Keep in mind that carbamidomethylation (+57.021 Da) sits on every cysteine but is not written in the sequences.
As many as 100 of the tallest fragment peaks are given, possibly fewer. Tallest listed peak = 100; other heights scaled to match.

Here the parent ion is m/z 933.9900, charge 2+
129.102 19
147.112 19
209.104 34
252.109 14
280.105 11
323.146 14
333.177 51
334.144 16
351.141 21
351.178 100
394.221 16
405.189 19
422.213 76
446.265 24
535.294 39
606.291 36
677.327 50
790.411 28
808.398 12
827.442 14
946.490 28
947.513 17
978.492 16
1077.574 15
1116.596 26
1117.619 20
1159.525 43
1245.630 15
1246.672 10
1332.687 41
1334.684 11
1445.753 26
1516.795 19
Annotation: 147.112: y(1) +K, 333.177: y(3) +GE, 446.265: y(4) +I, 606.291: y(5) +C, 677.327: y(6) +A, 790.411: y(7) +I, 946.490: y(9) +GV, 1116.596: y(11) +GL, 1245.630: y(12) +E, 1332.687: y(13) +S, 1445.753: y(14) +L, 1516.795: y(15) +A, 827.442: y(16)^2 +H, 351.178: b(3) +VNH, 422.213: b(4) +A, 535.294: b(5) +L, 808.398: b(8) +SEG, 978.492: b(10) +LG, 1077.574: b(11) +V, 129.102: y(1)-H2O, 405.189: b(4)-NH3, 394.221: a(4), 209.104: HA internal, 252.109: NH internal, 323.146: NHA internal
What it could be:
1) VNHALSEGLGVIACIGEK	0.99
PTMs: only the fixed ones
Chemical formula: C80H135N23O26S
Theoretical neutral mass: 1865.9669 Da
Error: -0.8 ppm
Bonds covered: 15 of 17
Measured neutral mass: 1865.965 Da
Order not shown by the fragments: V1-N2, G16-E17

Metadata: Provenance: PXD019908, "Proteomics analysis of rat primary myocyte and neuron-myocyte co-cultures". The sample under study is from Rattus norvegicus. Proteins were proteolysed with trypsin. Instrument of acquisition: Q Exactive.